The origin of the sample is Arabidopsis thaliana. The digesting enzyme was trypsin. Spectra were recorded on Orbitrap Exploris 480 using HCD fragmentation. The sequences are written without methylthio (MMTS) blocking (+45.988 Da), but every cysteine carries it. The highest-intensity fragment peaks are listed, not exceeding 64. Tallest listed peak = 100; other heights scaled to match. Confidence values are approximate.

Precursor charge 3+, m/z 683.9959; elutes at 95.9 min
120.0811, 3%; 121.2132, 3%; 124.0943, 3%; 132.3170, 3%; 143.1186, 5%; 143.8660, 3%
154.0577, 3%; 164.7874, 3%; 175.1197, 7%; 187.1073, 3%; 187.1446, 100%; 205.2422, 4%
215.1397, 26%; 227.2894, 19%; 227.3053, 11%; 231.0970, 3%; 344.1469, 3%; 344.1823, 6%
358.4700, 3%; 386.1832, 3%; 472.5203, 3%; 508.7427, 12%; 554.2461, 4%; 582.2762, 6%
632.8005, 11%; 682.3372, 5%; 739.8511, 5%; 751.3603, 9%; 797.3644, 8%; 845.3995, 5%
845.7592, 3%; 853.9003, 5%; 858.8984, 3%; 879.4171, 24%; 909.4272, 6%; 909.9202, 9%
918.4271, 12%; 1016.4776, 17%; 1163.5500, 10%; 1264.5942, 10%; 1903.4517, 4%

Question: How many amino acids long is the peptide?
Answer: 17 amino acid residues.

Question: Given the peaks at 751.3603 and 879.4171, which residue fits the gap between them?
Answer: The peaks are 128.0568 apart, matching glutamine (Q) with residue mass 128.0586.

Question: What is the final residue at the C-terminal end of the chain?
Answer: Arginine [R].

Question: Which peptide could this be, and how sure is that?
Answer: TIELDDVTFHQCVNLTR (99%)

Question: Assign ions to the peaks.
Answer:
120.0811,immonium F
175.1197,y1+
187.1446,a2+
215.1397,b2+
344.1469,int. LDD
344.1823,b3+
386.1832,int. TFH
508.7427,y8++
582.2762,y9++
632.8005,y10++
682.3372,y11++
739.8511,y12++
751.3603,y6+
797.3644,y13++
845.3995,y14-NH3++
853.9003,y14++
879.4171,y7+
909.4272,y15-H2O++
909.9202,y15-NH3++
918.4271,y15++
1016.4776,y8+
1163.5500,y9+
1264.5942,y10+